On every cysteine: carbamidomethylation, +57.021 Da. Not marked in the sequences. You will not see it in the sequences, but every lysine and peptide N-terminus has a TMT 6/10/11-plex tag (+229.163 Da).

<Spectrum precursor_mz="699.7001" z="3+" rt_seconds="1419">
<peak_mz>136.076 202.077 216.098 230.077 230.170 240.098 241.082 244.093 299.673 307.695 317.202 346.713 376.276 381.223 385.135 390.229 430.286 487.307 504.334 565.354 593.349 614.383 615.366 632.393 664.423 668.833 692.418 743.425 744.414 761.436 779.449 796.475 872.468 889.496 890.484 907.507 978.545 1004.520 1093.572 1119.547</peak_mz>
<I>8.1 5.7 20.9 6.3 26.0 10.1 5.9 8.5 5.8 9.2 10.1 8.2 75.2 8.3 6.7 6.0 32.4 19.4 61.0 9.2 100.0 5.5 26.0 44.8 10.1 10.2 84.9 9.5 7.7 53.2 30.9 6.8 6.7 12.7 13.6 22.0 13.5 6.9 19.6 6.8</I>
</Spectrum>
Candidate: SLYVSQADNEEQQK (secure)
Molecular formula: C84[13C]8H147N21[15N]2O32
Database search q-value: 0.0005
Precursor neutral mass: 2096.078 Da
Residues the ladder does not order: none
Annotation: 376.28: y1, 504.33: y2, 632.39: y3, 761.44: y4, 381.22: y4++, 890.48: y5, 1004.52: y6, 1119.55: y7, 317.20: b1, 430.29: b2, 593.35: b3, 692.42: b4, 779.45: b5, 907.51: b6, 978.55: b7, 1093.57: b8, 487.31: y2-NH3, 614.38: y3-H2O, 615.37: y3-NH3, 743.43: y4-H2O, 744.41: y4-NH3, 872.47: y5-H2O, 889.50: b6-H2O, 565.35: a3, 664.42: a4, 216.10: internal-SQ, 230.08: internal-DN, 244.09: internal-NE, 136.08: imm. Y, 230.17: whole tag

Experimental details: Taxon: Chryseobacterium sp. P567. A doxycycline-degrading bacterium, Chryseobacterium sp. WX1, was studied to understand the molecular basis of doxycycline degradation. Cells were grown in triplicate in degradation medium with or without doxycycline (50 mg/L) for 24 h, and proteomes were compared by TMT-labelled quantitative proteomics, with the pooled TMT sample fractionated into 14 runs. Proteolysis: trypsin. Setup: Orbitrap Exploris 480, HCD.